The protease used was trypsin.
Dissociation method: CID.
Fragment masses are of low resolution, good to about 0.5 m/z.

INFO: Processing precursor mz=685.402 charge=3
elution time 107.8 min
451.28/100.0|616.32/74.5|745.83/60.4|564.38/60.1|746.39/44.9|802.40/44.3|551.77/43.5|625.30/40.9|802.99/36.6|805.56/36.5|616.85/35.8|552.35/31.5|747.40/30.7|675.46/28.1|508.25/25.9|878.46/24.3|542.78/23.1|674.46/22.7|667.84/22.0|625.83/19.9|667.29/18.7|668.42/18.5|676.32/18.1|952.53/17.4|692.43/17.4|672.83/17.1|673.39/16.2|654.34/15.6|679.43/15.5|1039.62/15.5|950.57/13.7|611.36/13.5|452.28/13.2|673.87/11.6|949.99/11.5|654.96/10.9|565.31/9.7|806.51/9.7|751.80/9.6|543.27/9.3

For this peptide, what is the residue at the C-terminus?
Lysine (K)

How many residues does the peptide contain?
It contains 12 residues.

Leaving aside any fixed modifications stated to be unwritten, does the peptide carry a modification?
Yes, the peptide carries a TMTpro tag on the N-terminus and a TMTpro tag on K12.

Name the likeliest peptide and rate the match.
(+304.21)-LISEMHSFIQIK(+304.21) (very high, 99%)

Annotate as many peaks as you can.
y(1) = 451.28; y(1) M+1 = 452.28; b(6)²⁺ = 508.25; b(7)-H2O²⁺ = 542.78; b(7)²⁺ = 551.77; y(2) = 564.38; y(2) M+1 = 565.31; b(8)-H2O²⁺ = 616.32; b(8)²⁺ = 625.30; y(8)²⁺ = 654.34; b(9)-H2O²⁺ = 672.83; y(3)-H2O = 674.46; p-H2O³⁺ = 679.43; y(3) = 692.43; b(10)²⁺ = 745.83; b(11)²⁺ = 802.40; y(4) = 805.56; y(4) M+1 = 806.51; b(5) = 878.46; y(5) = 952.53; y(6) = 1039.62

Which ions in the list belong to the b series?
b5, b6, b7, b8, b10 and b11.

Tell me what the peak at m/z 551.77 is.
Identity of m/z 551.77: b(7)²⁺ - the first 7 residues (LISEMHS), charge 2+.

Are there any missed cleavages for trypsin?
No missed cleavages.